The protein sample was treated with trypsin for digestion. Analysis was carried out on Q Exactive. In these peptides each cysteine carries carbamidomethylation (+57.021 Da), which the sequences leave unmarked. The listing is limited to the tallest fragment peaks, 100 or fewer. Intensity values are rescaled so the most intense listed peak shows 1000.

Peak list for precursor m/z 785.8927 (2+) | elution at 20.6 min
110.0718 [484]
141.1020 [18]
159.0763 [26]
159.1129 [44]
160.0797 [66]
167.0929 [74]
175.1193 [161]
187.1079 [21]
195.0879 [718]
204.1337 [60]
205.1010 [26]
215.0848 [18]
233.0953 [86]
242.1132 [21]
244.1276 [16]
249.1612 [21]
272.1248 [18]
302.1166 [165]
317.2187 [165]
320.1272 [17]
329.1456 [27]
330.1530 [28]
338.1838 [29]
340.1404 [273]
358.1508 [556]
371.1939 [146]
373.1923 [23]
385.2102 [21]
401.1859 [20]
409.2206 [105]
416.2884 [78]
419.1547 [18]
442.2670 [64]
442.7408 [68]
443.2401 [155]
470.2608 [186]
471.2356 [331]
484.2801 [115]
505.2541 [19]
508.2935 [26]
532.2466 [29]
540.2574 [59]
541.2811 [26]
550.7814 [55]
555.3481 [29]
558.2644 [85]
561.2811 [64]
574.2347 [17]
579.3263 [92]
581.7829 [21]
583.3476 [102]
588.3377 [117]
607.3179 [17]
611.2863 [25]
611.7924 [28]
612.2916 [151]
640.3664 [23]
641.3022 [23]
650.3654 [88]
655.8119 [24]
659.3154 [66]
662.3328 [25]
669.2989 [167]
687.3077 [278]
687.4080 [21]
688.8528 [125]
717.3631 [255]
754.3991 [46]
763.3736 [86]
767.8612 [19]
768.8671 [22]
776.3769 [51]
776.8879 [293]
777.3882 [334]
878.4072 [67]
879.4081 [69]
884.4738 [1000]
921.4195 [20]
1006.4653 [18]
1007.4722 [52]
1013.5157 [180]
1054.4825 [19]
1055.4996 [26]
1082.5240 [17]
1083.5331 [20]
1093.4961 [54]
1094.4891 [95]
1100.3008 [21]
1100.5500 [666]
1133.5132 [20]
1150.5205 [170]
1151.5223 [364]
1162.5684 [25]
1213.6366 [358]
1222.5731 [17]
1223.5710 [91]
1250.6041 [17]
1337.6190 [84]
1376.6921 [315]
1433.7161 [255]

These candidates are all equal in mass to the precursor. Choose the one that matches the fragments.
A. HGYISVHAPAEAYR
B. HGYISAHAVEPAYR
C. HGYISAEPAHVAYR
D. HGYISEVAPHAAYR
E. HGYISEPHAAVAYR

Which one? E, HGYISEPHAAVAYR.

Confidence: near certain, 99%
Peak assignments: imm(H) at 110.0718; a2 at 167.0929; y1 at 175.1193; b2 at 195.0879; a3 at 330.1530; y2 at 338.1838; b3-H2O at 340.1404; b3 at 358.1508; y3 at 409.2206; y8 2+ at 442.7408; a4 at 443.2401; b4 at 471.2356; y4 at 508.2935; b10 2+ at 532.2466; b5-H2O at 540.2574; y10 2+ at 550.7814; b5 at 558.2644; y5 at 579.3263; b11 2+ at 581.7829; y11 2+ at 607.3179; y6 at 650.3654; a6 at 659.3154; b6-H2O at 669.2989; b6 at 687.3077; y12 2+ at 688.8528; y13 2+ at 717.3631; precursor-H2O 2+ at 776.8879; precursor-NH3 2+ at 777.3882; y8 at 884.4738; b8 at 921.4195; y9 at 1013.5157; y10-H2O at 1082.5240; y10-NH3 at 1083.5331; y10 at 1100.5500; b11 at 1162.5684; y11 at 1213.6366; y12 at 1376.6921; y13 at 1433.7161
Likely interfering peptide: MTSVGSQDTTGPMTR/2 at m/z 784.85, with b2 at 233.0953; b3 at 320.1272; y5 at 561.2811; y6 at 662.3328; y7 at 763.3736; y8 at 878.4072; y9 at 1006.4653; y10 at 1093.4961; y11 at 1150.5205